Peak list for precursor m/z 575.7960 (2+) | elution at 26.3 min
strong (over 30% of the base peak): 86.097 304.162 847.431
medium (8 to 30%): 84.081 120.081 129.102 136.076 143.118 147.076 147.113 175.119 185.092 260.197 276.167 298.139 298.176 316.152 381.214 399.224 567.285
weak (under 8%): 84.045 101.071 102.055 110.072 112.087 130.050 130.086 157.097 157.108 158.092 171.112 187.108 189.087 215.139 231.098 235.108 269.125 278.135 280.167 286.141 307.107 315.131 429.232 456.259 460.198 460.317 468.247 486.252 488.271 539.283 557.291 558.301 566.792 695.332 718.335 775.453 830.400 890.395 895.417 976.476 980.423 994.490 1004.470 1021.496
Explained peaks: 175.119 = y(1), 304.162 = y(2), 695.332 = y(5), 895.417 = y(7), 994.490 = y(8), 456.259 = b(4), 847.431 = b(7), 976.476 = b(8), 157.108 = y(1)-H2O, 158.092 = y(1)-NH3, 276.167 = b(5)-H2O^2, 830.400 = b(7)-NH3, 566.792 = prec-H2O^2, 567.285 = prec-NH3^2, 143.118 = internal VA-CO, 171.112 = internal VA, 84.045 = E-H2O immonium, 86.097 = L/I immonium, 102.055 = E immonium, 112.087 = R-NH3 immonium, 136.076 = Y immonium
Assignment: RVAEIYDER
Reliability: 0.98
Mods: none; Elemental formula: C49H79N15O17; Precursor error: -0.3 ppm; Cleavages seen: 5 of 8; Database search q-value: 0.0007

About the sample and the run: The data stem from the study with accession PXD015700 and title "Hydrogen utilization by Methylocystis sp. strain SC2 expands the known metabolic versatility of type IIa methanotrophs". The analysed material came from Methylocystis hydrogenophila. The sample: strain: SC2; material: cells. Proteins were cut into peptides with trypsin. The instrument used was Q Exactive.